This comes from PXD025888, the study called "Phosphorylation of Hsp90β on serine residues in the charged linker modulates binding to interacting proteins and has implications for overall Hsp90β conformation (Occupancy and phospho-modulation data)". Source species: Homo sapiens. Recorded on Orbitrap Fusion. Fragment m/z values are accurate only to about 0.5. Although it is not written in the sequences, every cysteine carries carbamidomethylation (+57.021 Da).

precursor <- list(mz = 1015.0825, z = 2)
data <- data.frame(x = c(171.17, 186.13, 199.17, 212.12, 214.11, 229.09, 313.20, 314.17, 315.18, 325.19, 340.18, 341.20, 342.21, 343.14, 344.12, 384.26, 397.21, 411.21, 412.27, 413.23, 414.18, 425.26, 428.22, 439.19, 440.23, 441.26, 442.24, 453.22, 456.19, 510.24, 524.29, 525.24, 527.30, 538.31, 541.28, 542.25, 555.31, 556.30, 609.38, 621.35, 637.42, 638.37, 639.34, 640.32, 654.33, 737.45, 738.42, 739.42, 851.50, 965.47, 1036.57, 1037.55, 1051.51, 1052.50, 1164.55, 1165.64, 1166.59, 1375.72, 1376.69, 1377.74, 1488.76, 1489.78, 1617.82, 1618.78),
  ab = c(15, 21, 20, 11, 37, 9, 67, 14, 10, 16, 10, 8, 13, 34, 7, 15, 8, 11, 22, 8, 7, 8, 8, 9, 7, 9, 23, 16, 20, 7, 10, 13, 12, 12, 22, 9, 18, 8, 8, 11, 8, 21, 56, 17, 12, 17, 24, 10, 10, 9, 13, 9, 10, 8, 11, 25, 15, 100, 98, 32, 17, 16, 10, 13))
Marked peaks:
- 171.17: a2
- 199.17: b2
- 212.12: y2
- 313.20: b3
- 325.19: y3
- 384.26: a4
- 412.27: b4
- 413.23: b4 M+1
- 453.22: y4
- 524.29: b5-NH3
- 541.28: b5
- 542.25: b5 M+1
- 621.35: y5-H2O
- 637.42: b6-NH3
- 639.34: y5
- 640.32: y5 M+1
- 654.33: b6
- 738.42: y6
- 739.42: y6 M+1
- 851.50: y7
- 965.47: y8
- 1036.57: y9
- 1037.55: y9 M+1
- 1165.64: y10
- 1166.59: y10 M+1
- 1375.72: y12
- 1376.69: y12 M+1
- 1488.76: y13
- 1489.78: y13 M+1
- 1617.82: y14
Sequence: VVNVELPIEANLVWQLGK(+8.01)
Confidence: 99%
Modified residues: a heavy SILAC label on K18
Elemental formula: C88[13C]6H153N21[15N]2O26
Bonds covered: 14 of 17
Protein match: Heat shock protein 105 kDa (HSPH1, Q92598)
Species: Homo sapiens
Neutral mass: 2028.150 Da
Residues whose order the peaks leave open: P7-I8, G17-K18